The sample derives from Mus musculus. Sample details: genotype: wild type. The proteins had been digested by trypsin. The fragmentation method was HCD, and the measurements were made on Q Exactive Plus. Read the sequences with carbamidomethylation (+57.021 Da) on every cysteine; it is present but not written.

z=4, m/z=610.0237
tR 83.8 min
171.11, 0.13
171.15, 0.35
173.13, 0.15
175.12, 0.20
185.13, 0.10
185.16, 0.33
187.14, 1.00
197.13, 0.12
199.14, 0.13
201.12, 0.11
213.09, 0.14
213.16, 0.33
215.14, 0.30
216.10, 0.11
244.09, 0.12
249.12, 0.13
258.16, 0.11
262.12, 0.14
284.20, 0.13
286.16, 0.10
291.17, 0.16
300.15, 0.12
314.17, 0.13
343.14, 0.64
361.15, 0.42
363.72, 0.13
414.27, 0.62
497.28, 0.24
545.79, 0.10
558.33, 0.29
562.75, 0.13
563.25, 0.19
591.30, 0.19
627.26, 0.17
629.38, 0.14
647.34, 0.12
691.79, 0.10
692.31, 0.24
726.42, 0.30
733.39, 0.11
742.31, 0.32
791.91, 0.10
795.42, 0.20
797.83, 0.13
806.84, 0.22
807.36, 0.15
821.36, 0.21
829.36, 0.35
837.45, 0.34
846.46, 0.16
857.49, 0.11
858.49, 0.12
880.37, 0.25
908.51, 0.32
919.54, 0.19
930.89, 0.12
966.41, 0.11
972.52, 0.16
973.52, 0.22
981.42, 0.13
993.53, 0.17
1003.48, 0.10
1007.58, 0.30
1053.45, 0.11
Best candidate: TLFNTTFETEEASHHEECVR (very strong, 99%)
Mods: only the fixed ones
Molecular formula: C103H153N29O38S
Theoretical neutral mass: 2436.0652 Da
Precursor mass error: +0.2 ppm
Matched intensity: 30%
Bond coverage: 14 of 19
Species: Mus musculus
Observed mass: 2436.066 Da
Residues the ladder does not order: T1-L2, F3-N4, H15-E16, E17-V19
What each peak is: 175.12 -> y1, 187.14 -> a2, 197.13 -> b2-H2O, 215.14 -> b2, 562.75 -> y9^2, 563.25 -> y4, 627.26 -> y10^2, 691.79 -> y11^2, 742.31 -> y12^2, 797.83 -> y13-H2O^2, 806.84 -> y13^2, 829.36 -> y6, 880.37 -> y14^2, 930.89 -> y15^2, 966.41 -> y7, 981.42 -> y16^2, 1053.45 -> y8